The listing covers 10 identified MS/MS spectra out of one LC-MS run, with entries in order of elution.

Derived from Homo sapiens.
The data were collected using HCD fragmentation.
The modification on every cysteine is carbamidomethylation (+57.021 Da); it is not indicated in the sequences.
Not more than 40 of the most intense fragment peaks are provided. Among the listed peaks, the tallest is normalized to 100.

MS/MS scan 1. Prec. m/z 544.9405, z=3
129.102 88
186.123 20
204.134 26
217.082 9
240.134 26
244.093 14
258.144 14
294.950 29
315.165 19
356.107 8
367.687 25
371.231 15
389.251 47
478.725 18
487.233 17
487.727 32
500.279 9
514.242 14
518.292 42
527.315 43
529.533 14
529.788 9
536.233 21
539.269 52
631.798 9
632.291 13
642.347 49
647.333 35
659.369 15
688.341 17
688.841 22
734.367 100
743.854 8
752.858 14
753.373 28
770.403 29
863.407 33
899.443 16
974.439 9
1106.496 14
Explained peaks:
| m/z | ion |
|---|---|
| 204.134 | y2 +GK |
| 389.251 | y4 +GK |
| 518.292 | y5 +E |
| 647.333 | y6 +E |
| 734.367 | y7 +S |
| 367.687 | y7^2 |
| 863.407 | y8 +E |
| 1106.496 | y10 +DQ |
| 631.798 | y12^2 +GV |
| 688.341 | y13^2 +L |
| 752.858 | y14^2 +E |
| 258.144 | b2 +KE |
| 371.231 | b3 +L |
| 527.315 | b5 +GV |
| 642.347 | b6 +D |
| 770.403 | b7 +Q |
| 899.443 | b8 +E |
| 743.854 | b14^2 |
| 129.102 | y1-H2O |
| 186.123 | y2-H2O |
| 500.279 | y5-H2O |
| 315.165 | y6-H2O^2 |
| 974.439 | y9-NH3 |
| 487.233 | y9-H2O^2 |
| 487.727 | y9-NH3^2 |
| 240.134 | b2-H2O |
| 753.373 | b7-NH3 |
| 539.269 | precursor-NH3^3 |
| 217.082 | internal-ES |
| 244.093 | internal-DQ |
| 688.841 | y13^2 isotope |
Candidate sequences:
  KELGVDQESEEGKGK	0.99

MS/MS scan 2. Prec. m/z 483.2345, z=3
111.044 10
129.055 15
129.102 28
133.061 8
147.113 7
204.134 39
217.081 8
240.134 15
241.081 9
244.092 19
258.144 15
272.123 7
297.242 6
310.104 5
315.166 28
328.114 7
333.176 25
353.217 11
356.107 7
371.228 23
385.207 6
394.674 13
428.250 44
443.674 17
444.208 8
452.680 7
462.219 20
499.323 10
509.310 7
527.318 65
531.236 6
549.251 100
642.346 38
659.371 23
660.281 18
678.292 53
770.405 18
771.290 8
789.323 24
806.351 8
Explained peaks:
| m/z | ion |
|---|---|
| 147.113 | y1 +K |
| 204.134 | y2 +G |
| 333.176 | y3 +E |
| 462.219 | y4 +E |
| 549.251 | y5 +S |
| 678.292 | y6 +E |
| 806.351 | y7 +Q |
| 258.144 | b2 +KE |
| 371.228 | b3 +L |
| 428.250 | b4 +G |
| 527.318 | b5 +V |
| 642.346 | b6 +D |
| 770.405 | b7 +Q |
| 129.102 | y1-H2O |
| 315.166 | y3-H2O |
| 444.208 | y4-H2O |
| 531.236 | y5-H2O |
| 660.281 | y6-H2O |
| 789.323 | y7-NH3 |
| 394.674 | y7-H2O^2 |
| 452.680 | y8-NH3^2 |
| 240.134 | b2-H2O |
| 353.217 | b3-H2O |
| 509.310 | b5-H2O |
| 499.323 | a5 |
| 217.081 | internal-ES |
| 244.092 | internal-DQ |
| 272.123 | internal-GVD |
| 385.207 | internal-LGVD |
Candidate sequences:
  KELGVDQESEEGK	0.99

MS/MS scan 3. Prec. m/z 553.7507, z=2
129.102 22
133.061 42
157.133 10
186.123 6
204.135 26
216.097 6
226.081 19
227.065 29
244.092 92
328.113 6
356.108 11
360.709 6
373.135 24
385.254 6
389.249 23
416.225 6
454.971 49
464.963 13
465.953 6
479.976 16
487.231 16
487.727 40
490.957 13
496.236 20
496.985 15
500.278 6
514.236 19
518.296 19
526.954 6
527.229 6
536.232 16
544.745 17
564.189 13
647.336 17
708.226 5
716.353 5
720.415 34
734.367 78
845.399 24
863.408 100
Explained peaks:
| m/z | ion |
|---|---|
| 204.135 | y2 +GK |
| 389.249 | y4 +GK |
| 518.296 | y5 +E |
| 647.336 | y6 +E |
| 734.367 | y7 +S |
| 863.408 | y8 +E |
| 496.236 | y9^2 +Q |
| 244.092 | b2 +DQ |
| 373.135 | b3 +E |
| 129.102 | y1-H2O |
| 186.123 | y2-H2O |
| 500.278 | y5-H2O |
| 716.353 | y7-H2O |
| 845.399 | y8-H2O |
| 487.231 | y9-H2O^2 |
| 487.727 | y9-NH3^2 |
| 226.081 | b2-H2O |
| 227.065 | b2-NH3 |
| 356.108 | b3-NH3 |
| 216.097 | a2 |
| 544.745 | precursor-H2O^2 |
Candidate sequences:
  DQESEEGKGK	0.99

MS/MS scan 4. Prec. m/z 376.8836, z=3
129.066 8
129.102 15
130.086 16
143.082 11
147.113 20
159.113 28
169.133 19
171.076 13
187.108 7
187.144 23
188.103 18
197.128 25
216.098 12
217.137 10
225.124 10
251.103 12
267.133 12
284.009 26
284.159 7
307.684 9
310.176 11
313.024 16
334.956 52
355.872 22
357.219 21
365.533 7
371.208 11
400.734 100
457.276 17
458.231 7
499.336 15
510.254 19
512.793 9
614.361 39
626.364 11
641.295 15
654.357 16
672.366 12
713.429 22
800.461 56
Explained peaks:
| m/z | ion |
|---|---|
| 147.113 | y1 +K |
| 499.336 | y4 +RPV |
| 614.361 | y5 +D |
| 307.684 | y5^2 |
| 713.429 | y6 +V |
| 357.219 | y6^2 |
| 800.461 | y7 +S |
| 400.734 | y7^2 |
| 457.276 | y8^2 +I |
| 216.098 | b2 +NT |
| 129.102 | y1-H2O |
| 130.086 | y1-NH3 |
| 188.103 | a2 |
| 371.208 | precursor-NH3^3 |
| 159.113 | internal-SV-CO |
| 169.133 | internal-PV-CO |
| 187.108 | internal-SV |
| 197.128 | internal-PV |
Candidate sequences:
  NTISVDRPVK	0.99

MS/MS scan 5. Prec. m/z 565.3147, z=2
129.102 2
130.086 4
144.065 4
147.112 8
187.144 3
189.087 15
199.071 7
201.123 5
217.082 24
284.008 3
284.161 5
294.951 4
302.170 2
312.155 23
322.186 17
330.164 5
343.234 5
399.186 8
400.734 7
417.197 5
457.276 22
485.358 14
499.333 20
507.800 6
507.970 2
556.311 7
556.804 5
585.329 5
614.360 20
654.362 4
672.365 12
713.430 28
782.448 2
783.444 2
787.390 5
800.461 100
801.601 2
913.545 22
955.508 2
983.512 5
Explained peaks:
| m/z | ion |
|---|---|
| 147.112 | y1 +K |
| 343.234 | y3 +PV |
| 499.333 | y4 +R |
| 614.360 | y5 +D |
| 713.430 | y6 +V |
| 800.461 | y7 +S |
| 400.734 | y7^2 |
| 913.545 | y8 +I |
| 457.276 | y8^2 |
| 507.800 | y9^2 +T |
| 217.082 | b2 +N[+0.9840]T |
| 330.164 | b3 +I |
| 417.197 | b4 +S |
| 787.390 | b7 +VDR |
| 983.512 | b9 +PV |
| 129.102 | y1-H2O |
| 130.086 | y1-NH3 |
| 782.448 | y7-H2O |
| 199.071 | b2-H2O |
| 312.155 | b3-H2O |
| 399.186 | b4-H2O |
| 189.087 | a2 |
| 302.170 | a3 |
| 556.311 | precursor-H2O^2 |
| 556.804 | precursor-NH3^2 |
| 201.123 | internal-IS |
Candidate sequences:
  N[+0.9840]TISVDRPVK	0.99

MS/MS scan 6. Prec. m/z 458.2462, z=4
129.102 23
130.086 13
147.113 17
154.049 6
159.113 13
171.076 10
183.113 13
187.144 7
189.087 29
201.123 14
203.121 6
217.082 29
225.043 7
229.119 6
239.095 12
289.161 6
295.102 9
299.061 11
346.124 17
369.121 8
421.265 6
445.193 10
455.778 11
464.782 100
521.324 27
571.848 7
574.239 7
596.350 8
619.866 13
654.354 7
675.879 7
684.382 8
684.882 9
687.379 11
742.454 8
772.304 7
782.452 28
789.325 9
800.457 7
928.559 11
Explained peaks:
| m/z | ion |
|---|---|
| 147.113 | y1 +K |
| 742.454 | y6 |
| 421.265 | y7^2 +V |
| 928.559 | y8 +S |
| 464.782 | y8^2 |
| 521.324 | y9^2 +I |
| 571.848 | y10^2 +T |
| 217.082 | b2 +SE |
| 346.124 | b3 +E |
| 445.193 | b4 +V |
| 574.239 | b5 +E |
| 789.325 | b7 +NT |
| 129.102 | y1-H2O |
| 130.086 | y1-NH3 |
| 455.778 | y8-H2O^2 |
| 619.866 | y11-H2O^2 |
| 684.382 | y12-H2O^2 |
| 684.882 | y12-NH3^2 |
| 772.304 | b7-NH3 |
| 189.087 | a2 |
| 183.113 | internal-IS-H2O |
| 201.123 | internal-IS |
| 229.119 | internal-EV |
Candidate sequences:
  SEEVENTISVDRPVKK	0.99

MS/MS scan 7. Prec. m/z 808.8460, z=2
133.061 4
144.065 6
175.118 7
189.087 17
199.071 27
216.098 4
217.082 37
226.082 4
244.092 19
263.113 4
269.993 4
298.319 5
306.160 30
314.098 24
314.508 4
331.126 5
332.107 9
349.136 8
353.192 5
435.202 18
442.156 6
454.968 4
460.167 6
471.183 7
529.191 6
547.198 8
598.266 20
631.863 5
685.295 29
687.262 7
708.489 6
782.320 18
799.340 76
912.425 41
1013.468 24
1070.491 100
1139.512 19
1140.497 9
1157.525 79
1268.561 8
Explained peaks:
| m/z | ion |
|---|---|
| 175.118 | y1 +R |
| 306.160 | y2 +M |
| 435.202 | y3 +E |
| 598.266 | y4 +Y |
| 685.295 | y5 +S |
| 799.340 | y6 +N |
| 912.425 | y7 +I |
| 1013.468 | y8 +T |
| 1070.491 | y9 +G |
| 1157.525 | y10 +S |
| 217.082 | b2 +DT |
| 332.107 | b3 +D |
| 460.167 | b4 +Q |
| 547.198 | b5 +S |
| 782.320 | y6-NH3 |
| 1139.512 | y10-H2O |
| 1140.497 | y10-NH3 |
| 1268.561 | y11-NH3 |
| 199.071 | b2-H2O |
| 314.098 | b3-H2O |
| 442.156 | b4-H2O |
| 529.191 | b5-H2O |
| 687.262 | b7-H2O |
| 189.087 | a2 |
| 216.098 | internal-QS |
| 244.092 | internal-DQ |
| 331.126 | internal-DQS |
Candidate sequences:
  DTDQSGTINSYEMR	0.99

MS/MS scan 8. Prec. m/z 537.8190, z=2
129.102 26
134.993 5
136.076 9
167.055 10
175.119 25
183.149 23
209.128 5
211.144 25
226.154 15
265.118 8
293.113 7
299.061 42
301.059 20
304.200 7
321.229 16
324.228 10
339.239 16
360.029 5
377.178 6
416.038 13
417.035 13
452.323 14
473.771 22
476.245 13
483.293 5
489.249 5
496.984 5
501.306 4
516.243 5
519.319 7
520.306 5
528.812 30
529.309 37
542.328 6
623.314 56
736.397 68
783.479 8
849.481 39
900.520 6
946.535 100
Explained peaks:
| m/z | ion |
|---|---|
| 175.119 | y1 +R |
| 377.178 | y3 +SD |
| 476.245 | y4 +V |
| 623.314 | y5 +F |
| 736.397 | y6 +I |
| 849.481 | y7 +I |
| 946.535 | y8 +P |
| 473.771 | y8^2 |
| 226.154 | b2 +KP |
| 339.239 | b3 +I |
| 452.323 | b4 +I |
| 900.520 | b8 |
| 209.128 | b2-NH3 |
| 321.229 | b3-H2O |
| 528.812 | precursor-H2O^2 |
| 529.309 | precursor-NH3^2 |
| 183.149 | internal-PI-CO |
| 211.144 | internal-PI |
| 324.228 | internal-PII |
Candidate sequences:
  KPIIFVSDR	0.99

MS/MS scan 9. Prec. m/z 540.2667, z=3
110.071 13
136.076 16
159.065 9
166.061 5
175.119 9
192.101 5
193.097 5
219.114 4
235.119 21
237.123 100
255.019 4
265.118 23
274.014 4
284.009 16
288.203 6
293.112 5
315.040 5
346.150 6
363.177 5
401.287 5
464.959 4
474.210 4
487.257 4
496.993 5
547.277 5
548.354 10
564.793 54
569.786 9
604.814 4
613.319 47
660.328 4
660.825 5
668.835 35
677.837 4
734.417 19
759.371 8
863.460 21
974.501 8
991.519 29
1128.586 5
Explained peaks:
| m/z | ion |
|---|---|
| 175.119 | y1 +R |
| 288.203 | y2 +L |
| 401.287 | y3 +I |
| 548.354 | y4 +F |
| 734.417 | y6 +GE |
| 863.460 | y7 +E |
| 991.519 | y8 +Q |
| 1128.586 | y9 +H |
| 564.793 | y9^2 |
| 613.319 | y10^2 +P |
| 677.837 | y11^2 +E |
| 759.371 | y12^2 +Y |
| 265.118 | b2 +TY |
| 974.501 | y8-NH3 |
| 487.257 | y8-H2O^2 |
| 668.835 | y11-H2O^2 |
| 237.123 | a2 |
| 235.119 | internal-PH |
| 293.112 | internal-YE |
| 363.177 | internal-PHQ |
| 110.071 | immonium H |
| 136.076 | immonium Y |
Candidate sequences:
  TYEPHQEGEFILR	0.99

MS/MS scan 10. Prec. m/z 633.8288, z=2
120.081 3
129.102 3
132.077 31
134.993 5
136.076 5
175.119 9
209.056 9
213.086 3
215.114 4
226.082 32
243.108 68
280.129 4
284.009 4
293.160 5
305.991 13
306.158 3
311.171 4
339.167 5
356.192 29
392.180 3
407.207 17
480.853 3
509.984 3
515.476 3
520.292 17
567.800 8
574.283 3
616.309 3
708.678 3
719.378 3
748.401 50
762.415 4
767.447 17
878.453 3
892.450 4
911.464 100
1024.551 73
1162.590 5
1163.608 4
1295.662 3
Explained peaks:
| m/z | ion |
|---|---|
| 175.119 | y1 +R |
| 306.158 | y2 +M |
| 407.207 | y3 +T |
| 520.292 | y4 +I |
| 748.401 | y6 +DI |
| 911.464 | y7 +Y |
| 1024.551 | y8 +L |
| 243.108 | b2 +NQ |
| 356.192 | b3 +L |
| 567.800 | y9-H2O^2 |
| 226.082 | b2-NH3 |
| 339.167 | b3-NH3 |
| 215.114 | a2 |
| 392.180 | internal-LYD |
| 136.076 | immonium Y |
Candidate sequences:
  NQLYDIITMR	0.99